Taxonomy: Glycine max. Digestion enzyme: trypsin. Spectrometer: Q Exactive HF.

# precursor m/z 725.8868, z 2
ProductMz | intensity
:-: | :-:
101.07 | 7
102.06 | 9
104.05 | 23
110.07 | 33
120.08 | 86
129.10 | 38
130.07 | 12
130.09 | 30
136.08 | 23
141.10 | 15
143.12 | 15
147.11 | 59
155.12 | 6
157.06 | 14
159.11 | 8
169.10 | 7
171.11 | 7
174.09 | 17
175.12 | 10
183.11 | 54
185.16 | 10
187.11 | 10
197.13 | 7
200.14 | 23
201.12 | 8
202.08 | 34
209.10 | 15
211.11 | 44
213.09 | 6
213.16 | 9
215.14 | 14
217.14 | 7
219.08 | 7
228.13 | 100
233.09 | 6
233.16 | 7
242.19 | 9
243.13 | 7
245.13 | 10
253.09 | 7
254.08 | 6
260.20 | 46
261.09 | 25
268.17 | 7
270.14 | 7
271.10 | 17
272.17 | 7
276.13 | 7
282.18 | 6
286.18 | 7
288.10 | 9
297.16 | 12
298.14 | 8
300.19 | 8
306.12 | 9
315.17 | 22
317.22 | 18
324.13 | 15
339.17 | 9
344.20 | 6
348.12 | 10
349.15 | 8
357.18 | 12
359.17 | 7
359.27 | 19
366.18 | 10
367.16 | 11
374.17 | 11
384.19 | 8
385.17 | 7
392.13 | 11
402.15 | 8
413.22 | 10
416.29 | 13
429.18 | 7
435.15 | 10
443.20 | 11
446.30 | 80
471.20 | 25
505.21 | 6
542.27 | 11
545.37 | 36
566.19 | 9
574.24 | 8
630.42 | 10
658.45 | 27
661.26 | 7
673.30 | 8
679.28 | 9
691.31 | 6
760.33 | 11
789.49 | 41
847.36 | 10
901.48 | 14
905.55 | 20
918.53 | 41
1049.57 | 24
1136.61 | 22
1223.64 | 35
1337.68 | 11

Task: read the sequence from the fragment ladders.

The 2+ precursor ion, m/z 725.8868, has neutral mass 1449.759 Da.

Stepping through the y ions from the C-terminus, beginning from water plus a proton (19.018):
y1 147.11: +128.09 = K
y2 260.20: +113.09 = L/I
y3 359.27: +99.07 = V
y4 446.30: +87.03 = S
y5 545.37: +99.07 = V
y6 658.45: +113.08 = L/I
y7 789.49: +131.04 = M
y8 918.53: +129.04 = E
y9 1049.57: +131.04 = M
y10 1136.61: +87.04 = S
y11 1223.64: +87.03 = S
y12 1337.68: +114.04 = N
Last y -> MH+ (whole peptide): 113.09 = L/I

For the b series, read from the N-terminus and start from a proton (1.007):
b2 228.13: +227.12 = a gap that may be A + R, or L/I + N, or Q + V (this step gives no order)
b3 315.17: +87.04 = S

With a calculated mass of 1449.757 Da, INSSMEMLVSVLK is the matched peptide. The ladders do not distinguish L from I.

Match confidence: very strong
Marked peaks: 102.06 = E immonium, 104.05 = M immonium, 129.10 = y1-H2O, 130.09 = y1-NH3, 147.11 = y1, 159.11 = internal VS-CO, 169.10 = internal VS-H2O, 174.09 = internal NS-CO, 185.16 = internal LV-CO, 187.11 = internal VS, 200.14 = a2, 202.08 = internal NS, 211.11 = b2-NH3, 213.16 = internal LV, 217.14 = internal ML-CO, 219.08 = internal SM, 228.13 = b2, 233.09 = internal ME-CO, 242.19 = y2-H2O, 245.13 = internal ML, 260.20 = y2, 261.09 = internal ME, 268.17 = internal VSV-H2O, 282.18 = internal LVS-H2O, 286.18 = internal VSV, 297.16 = b3-H2O, 298.14 = b3-NH3, 300.19 = internal LVS, 315.17 = b3, 344.20 = internal MLV, 348.12 = internal SME, 359.27 = y3, 374.17 = internal EML, 384.19 = b4-H2O, 385.17 = b4-NH3, 392.13 = internal MEM, 435.15 = internal SSME, 446.30 = y4, 505.21 = internal MEML, 545.37 = y5, 658.45 = y6, 789.49 = y7, 918.53 = y8, 1049.57 = y9, 1136.61 = y10, 1223.64 = y11, 1337.68 = y12